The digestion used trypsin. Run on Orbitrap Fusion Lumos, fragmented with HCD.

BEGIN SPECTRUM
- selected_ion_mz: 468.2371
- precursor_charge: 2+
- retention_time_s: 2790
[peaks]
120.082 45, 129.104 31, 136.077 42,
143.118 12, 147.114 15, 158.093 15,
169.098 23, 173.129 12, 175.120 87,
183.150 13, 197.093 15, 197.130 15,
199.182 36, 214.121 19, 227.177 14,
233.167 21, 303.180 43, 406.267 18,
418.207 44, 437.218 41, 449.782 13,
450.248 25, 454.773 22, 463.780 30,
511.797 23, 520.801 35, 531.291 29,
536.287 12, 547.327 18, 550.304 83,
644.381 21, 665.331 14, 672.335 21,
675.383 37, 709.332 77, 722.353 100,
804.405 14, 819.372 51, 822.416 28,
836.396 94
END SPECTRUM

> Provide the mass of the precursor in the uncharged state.
Neutral mass: 934.460 Da; formula: (m/z − 1.00728) × 2.

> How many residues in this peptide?
Number of residues: 8.

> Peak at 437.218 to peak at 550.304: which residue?
Gap: 113.086 | Match: leucine or isoleucine (L/I) | Residue mass: 113.084

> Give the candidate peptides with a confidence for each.
VNGDLFDR
Confidence: 99%
Alternatives: n/a

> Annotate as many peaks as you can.
imm(F): 120.082
y1-NH3: 158.093
y1: 175.120
b2-NH3: 197.093
b2: 214.121
y3: 437.218
y4: 550.304
y5: 665.331
y6: 722.353
y7-NH3: 819.372
y7: 836.396